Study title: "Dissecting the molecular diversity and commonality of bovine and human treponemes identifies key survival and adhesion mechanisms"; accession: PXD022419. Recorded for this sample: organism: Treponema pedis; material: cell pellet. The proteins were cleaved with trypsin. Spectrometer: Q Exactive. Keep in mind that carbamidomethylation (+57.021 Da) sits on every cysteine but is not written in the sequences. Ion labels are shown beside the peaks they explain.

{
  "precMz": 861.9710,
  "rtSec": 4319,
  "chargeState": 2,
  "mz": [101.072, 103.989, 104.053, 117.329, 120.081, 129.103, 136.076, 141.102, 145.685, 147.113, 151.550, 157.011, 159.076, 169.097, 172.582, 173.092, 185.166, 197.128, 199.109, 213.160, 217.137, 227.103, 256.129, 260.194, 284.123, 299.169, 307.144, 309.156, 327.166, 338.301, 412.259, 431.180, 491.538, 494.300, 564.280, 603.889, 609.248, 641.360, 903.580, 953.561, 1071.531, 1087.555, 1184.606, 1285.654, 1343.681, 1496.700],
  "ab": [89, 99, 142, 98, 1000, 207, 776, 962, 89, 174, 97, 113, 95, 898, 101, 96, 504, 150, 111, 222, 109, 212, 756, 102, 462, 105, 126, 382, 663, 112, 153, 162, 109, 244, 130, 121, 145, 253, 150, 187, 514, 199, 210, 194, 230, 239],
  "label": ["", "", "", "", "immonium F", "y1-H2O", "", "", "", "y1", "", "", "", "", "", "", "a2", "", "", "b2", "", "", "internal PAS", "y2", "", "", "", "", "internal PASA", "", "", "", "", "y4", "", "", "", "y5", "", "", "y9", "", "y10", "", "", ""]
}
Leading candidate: IVPASALSDEVFSFIK (probable, 90%)
Mods: none
Cleavages seen: 7 of 15
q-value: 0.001
Observed mass: 1721.927 Da